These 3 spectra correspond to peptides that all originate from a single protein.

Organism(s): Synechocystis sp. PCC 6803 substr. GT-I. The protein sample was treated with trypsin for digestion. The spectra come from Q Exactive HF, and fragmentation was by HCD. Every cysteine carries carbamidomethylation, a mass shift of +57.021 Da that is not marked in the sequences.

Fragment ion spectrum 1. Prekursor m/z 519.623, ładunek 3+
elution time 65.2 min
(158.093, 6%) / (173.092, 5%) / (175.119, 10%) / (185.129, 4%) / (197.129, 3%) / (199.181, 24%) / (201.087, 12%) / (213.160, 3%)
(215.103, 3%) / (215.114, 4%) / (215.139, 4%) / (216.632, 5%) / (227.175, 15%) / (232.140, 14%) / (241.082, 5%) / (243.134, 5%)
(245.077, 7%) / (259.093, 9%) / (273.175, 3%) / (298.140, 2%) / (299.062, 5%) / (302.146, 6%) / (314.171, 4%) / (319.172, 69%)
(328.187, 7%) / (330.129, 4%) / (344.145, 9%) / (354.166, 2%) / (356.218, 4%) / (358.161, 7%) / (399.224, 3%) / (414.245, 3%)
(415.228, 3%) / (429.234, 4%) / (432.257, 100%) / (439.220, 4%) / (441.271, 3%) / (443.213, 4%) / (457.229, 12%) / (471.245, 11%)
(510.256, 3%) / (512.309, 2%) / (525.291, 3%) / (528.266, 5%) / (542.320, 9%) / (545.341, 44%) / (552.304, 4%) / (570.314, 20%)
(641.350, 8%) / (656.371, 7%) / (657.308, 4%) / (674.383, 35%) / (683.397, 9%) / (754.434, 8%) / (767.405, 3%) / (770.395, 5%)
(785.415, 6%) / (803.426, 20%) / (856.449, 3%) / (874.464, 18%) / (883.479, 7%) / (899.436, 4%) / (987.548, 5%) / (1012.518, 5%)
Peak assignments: 175.119 y(1) | 232.140 y(2) | 319.172 y(3) | 432.257 y(4) | 216.632 y(4)^2 | 545.341 y(5) | 273.175 y(5)^2 | 674.383 y(6) | 803.426 y(7) | 874.464 y(8) | 987.548 y(9) | 227.175 b(2) | 356.218 b(3) | 471.245 b(4) | 570.314 b(5) | 683.397 b(6) | 754.434 b(7) | 883.479 b(8) | 1012.518 b(9) | 158.093 y(1)-17 | 215.114 y(2)-17 | 302.146 y(3)-17 | 414.245 y(4)-18 | 415.228 y(4)-17 | 656.371 y(6)-18 | 785.415 y(7)-18 | 856.449 y(8)-18 | 552.304 b(5)-18 | 199.181 a(2) | 542.320 a(5) | 173.092 int. AE-28 | 185.129 int. LA | 201.087 int. AE | 213.160 int. VL | 215.103 int. DV | 215.139 int. LE-28 | 241.082 int. EE-18 | 243.134 int. LE | 245.077 int. ED | 259.093 int. EE | 314.171 int. LAE | 328.187 int. DVL | 330.129 int. AEE | 344.145 int. EDV | 358.161 int. LED | 399.224 int. DVLA | 443.213 int. LAEE | 457.229 int. LEDV
Interpretation: LLEDVLAEEILSGR
P(correct): 99%
Lower-ranked matches: none in contention

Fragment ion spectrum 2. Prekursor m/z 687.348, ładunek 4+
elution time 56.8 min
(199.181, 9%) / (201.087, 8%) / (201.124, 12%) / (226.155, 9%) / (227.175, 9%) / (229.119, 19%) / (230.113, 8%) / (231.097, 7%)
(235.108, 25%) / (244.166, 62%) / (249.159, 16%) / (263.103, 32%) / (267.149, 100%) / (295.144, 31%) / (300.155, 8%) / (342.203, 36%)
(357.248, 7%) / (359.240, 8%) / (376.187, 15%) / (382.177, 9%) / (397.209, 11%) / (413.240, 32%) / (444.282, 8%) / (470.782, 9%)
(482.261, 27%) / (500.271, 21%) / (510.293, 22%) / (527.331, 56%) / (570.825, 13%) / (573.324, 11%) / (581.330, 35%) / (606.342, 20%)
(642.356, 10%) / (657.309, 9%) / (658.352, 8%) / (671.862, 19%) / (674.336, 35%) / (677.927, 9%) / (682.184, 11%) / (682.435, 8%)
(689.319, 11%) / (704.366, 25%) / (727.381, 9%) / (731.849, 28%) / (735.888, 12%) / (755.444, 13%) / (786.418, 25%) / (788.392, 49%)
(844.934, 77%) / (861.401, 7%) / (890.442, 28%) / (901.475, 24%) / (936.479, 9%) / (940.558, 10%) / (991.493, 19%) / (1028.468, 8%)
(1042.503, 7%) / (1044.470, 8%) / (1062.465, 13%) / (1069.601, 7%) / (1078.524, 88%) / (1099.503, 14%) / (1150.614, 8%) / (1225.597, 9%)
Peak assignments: 527.331 y(5) | 642.356 y(6) | 755.444 y(7) | 940.558 y(9) | 470.782 y(9)^2 | 1069.601 y(10) | 570.825 y(11)^2 | 606.342 y(12)^2 | 671.862 y(13)^2 | 735.888 y(14)^2 | 786.418 y(15)^2 | 300.155 b(3) | 413.240 b(4) | 657.309 b(6) | 861.401 b(8) | 1062.465 b(10) | 727.381 y(14)-17^2 | 1044.470 b(10)-18
Interpretation: TPTLDEFGSNLTQMAAEGKLDPVVGR
P(correct): 99%
Lower-ranked matches: none in contention

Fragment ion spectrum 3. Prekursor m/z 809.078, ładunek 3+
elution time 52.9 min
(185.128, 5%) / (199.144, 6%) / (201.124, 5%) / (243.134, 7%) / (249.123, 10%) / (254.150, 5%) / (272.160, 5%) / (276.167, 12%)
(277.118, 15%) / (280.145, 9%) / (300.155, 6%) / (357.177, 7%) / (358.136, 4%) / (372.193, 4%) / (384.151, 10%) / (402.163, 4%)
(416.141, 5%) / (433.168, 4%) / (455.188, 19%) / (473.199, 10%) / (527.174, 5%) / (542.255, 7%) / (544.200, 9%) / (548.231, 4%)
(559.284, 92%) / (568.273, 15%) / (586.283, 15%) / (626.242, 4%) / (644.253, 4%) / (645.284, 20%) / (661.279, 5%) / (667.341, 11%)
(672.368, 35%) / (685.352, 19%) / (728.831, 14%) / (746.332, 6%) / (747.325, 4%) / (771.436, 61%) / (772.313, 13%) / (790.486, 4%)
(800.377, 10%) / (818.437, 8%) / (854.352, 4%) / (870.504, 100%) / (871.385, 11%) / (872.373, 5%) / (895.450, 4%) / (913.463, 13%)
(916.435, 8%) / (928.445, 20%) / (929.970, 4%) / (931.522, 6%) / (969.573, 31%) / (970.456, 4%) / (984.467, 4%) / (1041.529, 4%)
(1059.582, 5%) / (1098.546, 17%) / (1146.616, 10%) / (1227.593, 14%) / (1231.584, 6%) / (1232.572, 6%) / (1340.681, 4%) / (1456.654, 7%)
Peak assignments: 276.167 y(2) | 559.284 y(5) | 280.145 y(5)^2 | 672.368 y(6) | 771.436 y(7) | 870.504 y(8) | 969.573 y(9) | 402.163 b(4) | 473.199 b(5) | 586.283 b(6) | 685.352 b(7) | 800.377 b(8) | 913.463 b(9) | 1456.654 b(14) | 542.255 y(5)-17 | 384.151 b(4)-18 | 455.188 b(5)-18 | 568.273 b(6)-18 | 667.341 b(7)-18 | 895.450 b(9)-18 | 185.128 int. AL | 199.144 int. VV | 300.155 int. IGE | 358.136 int. DNQ | 416.141 int. GEDN
Interpretation: EGSQALVDIGEDNQVVVIPGETR
P(correct): 99%
Lower-ranked matches: none in contention
Further peaks fit a co-eluting peptide: EFIEGLGTSELYMK, charge 2, m/z 808.89; its peaks: 277.118 b(2) | 928.445 y(8) | 1041.529 y(9) | 1098.546 y(10) | 1227.593 y(11) | 1340.681 y(12)

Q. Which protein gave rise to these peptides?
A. ATP-dependent Clp protease regulatory subunit (clpC, Q55662).

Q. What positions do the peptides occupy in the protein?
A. TPTLDEFGSNLTQMAAEGKLDPVVGR (160-185), LLEDVLAEEILSGR (775-788), EGSQALVDIGEDNQVVVIPGETR (791-813).

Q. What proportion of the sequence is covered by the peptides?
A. 63 of 821 residues covered (8%).